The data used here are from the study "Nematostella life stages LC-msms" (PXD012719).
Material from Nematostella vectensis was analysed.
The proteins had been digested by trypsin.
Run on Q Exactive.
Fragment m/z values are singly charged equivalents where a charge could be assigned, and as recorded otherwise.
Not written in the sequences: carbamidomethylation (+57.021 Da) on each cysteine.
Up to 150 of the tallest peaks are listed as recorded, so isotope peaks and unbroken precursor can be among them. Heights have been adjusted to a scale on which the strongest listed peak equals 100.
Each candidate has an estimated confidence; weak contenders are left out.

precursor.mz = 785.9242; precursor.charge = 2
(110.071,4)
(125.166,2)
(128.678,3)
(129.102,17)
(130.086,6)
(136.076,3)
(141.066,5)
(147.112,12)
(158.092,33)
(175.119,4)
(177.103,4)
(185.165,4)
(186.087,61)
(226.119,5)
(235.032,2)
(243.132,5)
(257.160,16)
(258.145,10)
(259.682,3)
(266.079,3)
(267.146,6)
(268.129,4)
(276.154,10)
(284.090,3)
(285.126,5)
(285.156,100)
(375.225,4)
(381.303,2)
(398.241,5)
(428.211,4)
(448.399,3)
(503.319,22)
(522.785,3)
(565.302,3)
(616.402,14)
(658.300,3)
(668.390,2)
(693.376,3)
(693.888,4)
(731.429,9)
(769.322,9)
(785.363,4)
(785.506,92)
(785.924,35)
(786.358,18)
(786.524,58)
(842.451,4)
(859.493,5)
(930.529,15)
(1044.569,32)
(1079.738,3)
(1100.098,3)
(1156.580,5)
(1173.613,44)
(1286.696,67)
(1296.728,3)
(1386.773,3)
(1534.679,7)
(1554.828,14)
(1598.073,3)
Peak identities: y1 +K (147.112) | y2 +E (276.154) | y3 +V (375.225) | y4 +K (503.319) | y5 +I (616.402) | y6 +D (731.429) | y7 +Q (859.493) | y8 +A (930.529) | y9 +N (1044.569) | y9++ (522.785) | y10 +E (1173.613) | y11 +L (1286.696) | b2 +NA (186.087) | b3 +V (285.156) | b4 +L (398.241) | y1-H2O (129.102) | y1-NH3 (130.086) | y2-H2O (258.145) | y10-NH3 (1156.580) | b3-H2O (267.146) | b3-NH3 (268.129) | a2 (158.092) | a3 (257.160) | prec++ (785.924) | internal LE (243.132)
Peptide call: NAVLENAQDIKVEK (very strong, 99%)
Modifications: none | Chemical formula: C67H115N19O24 | Calculated mass: 1569.8362 Da | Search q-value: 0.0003 | From protein: ATP-binding cassette sub-family F member 1 (NEMVEDRAFT_v1g172449, A7SNE4) | Residues: 17-30 | Species: Nematostella vectensis | Residues the ladder does not order: N1-A2